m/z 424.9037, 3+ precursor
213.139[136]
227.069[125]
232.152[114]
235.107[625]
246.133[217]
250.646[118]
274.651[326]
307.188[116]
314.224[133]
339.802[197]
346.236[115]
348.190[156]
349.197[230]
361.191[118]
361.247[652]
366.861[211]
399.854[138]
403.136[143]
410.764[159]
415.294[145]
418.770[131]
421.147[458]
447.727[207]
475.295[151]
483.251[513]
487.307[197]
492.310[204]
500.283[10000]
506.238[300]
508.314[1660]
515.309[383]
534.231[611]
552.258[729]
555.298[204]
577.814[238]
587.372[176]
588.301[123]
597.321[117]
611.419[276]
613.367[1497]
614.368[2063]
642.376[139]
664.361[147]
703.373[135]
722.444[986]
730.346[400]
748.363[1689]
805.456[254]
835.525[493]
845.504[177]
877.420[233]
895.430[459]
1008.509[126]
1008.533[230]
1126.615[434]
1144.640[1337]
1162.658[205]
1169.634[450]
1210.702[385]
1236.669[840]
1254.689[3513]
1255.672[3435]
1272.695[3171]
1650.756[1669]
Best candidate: QDGHIK[hydroxyisobutyryl]FLTK - 0.90
Modified residues: hydroxyisobutyrylation on K6 | Elemental formula: C58H93N15O17 | Monoisotopic mass: 1271.6874 Da | Mass error: +1.5 ppm | Explained intensity: 29% | Backbone bonds with an ion: 6 of 9 | Protein: Signal peptidase complex catalytic subunit SEC11A (Sec11a, Q9R0P6) | Residues the ladder does not order: G3-H4, L8-K10
What each peak is: 361.247 is y3; 508.314 is y4; 722.444 is y5; 835.525 is y6; 515.309 is y8²⁺; 1144.640 is y9; 1126.615 is y9-H2O; 227.069 is b2-NH3; 421.147 is b4-NH3; 534.231 is b5-NH3; 748.363 is b6-NH3; 895.430 is b7-NH3; 447.727 is b7-H2O²⁺; 1008.509 is b8-NH3; 1272.695 is parent; 475.295 is internal-IK[hydroxyisobutyryl]F

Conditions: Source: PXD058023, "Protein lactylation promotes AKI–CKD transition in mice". The biological material was derived from Mus musculus. Peptides were generated by digestion with trypsin. For these measurements the instrument was timsTOF Pro. The software merged each recognised isotope cluster into one peak at charge 1.